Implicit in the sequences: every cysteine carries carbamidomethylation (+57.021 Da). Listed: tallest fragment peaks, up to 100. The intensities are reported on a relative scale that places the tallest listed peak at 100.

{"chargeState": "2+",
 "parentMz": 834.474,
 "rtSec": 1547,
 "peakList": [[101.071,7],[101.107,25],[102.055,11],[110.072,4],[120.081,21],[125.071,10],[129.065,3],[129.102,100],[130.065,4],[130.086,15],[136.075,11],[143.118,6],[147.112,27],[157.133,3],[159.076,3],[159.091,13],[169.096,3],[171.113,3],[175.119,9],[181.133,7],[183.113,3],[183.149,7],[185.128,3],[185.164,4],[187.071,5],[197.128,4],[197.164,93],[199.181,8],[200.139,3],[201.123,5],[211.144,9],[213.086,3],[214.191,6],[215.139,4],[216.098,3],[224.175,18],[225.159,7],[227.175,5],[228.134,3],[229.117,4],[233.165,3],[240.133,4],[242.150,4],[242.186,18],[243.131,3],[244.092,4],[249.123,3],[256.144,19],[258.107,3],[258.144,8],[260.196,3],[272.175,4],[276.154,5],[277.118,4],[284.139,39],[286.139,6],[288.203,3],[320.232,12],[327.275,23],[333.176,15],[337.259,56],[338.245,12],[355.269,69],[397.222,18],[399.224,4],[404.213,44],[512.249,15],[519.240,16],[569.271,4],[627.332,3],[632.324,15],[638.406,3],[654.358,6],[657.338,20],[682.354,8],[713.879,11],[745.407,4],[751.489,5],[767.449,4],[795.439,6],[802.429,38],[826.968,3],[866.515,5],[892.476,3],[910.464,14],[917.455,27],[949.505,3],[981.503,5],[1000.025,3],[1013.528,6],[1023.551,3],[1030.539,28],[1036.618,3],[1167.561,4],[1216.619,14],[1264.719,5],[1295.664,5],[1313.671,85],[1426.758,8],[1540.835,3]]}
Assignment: KLLPWLDGLLDAGEK (prob. 99%)
Mods: none; Elemental formula: C78H126N18O22; Monoisotopic mass: 1666.9294 Da; Explained intensity: 76%; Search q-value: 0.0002; Stretches of unproven order: K1-L2
What each peak is:
m/z 129.102: y(1)-H2O
m/z 1313.671: y(12)
m/z 355.269: b(3)
m/z 337.259: b(3)-H2O
m/z 404.213: y(4)
m/z 284.139: int. PW
m/z 802.429: y(8)
m/z 1030.539: y(10)
m/z 147.112: y(1)
m/z 917.455: y(9)
m/z 101.107: a(1)
m/z 327.275: a(3)
m/z 657.338: y(12)++
m/z 256.144: int. PW-CO
m/z 397.222: int. LPW
m/z 224.175: b(2)-H2O
m/z 242.186: b(2)
m/z 519.240: y(5)
m/z 130.086: y(1)-NH3
m/z 632.324: y(6)
m/z 333.176: y(3)
m/z 512.249: int. PWLD
m/z 1216.619: y(11)
m/z 159.091: W immonium
m/z 338.245: b(3)-NH3
m/z 102.055: E immonium
m/z 713.879: y(13)++
m/z 211.144: int. LP
m/z 258.144: y(2)-H2O
m/z 682.354: int. PWLDGL
m/z 1426.758: y(13)
m/z 199.181: int. LL-CO
m/z 225.159: b(2)-NH3
m/z 101.071: int. AG-CO
m/z 183.149: int. LP-CO
m/z 214.191: a(2)
m/z 143.118: int. GL-CO
m/z 286.139: int. LDG
m/z 227.175: int. LL
m/z 1295.664: y(12)-H2O
m/z 276.154: y(2)
m/z 187.071: int. DA
m/z 201.123: int. LD-CO
m/z 751.489: b(6)
m/z 1264.719: b(11)
m/z 866.515: b(7)
m/z 399.224: int. LDGL
m/z 569.271: int. PWLDG
m/z 745.407: y(7)
m/z 229.117: int. LD
m/z 244.092: int. DAG
m/z 129.065: int. AG
m/z 159.076: int. DA-CO
m/z 638.406: b(5)
m/z 258.107: int. AGE
m/z 1036.618: b(9)
m/z 171.113: int. GL

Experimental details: Proteins were subjected to digestion with trypsin. Acquisition: HCD on Q Exactive HF.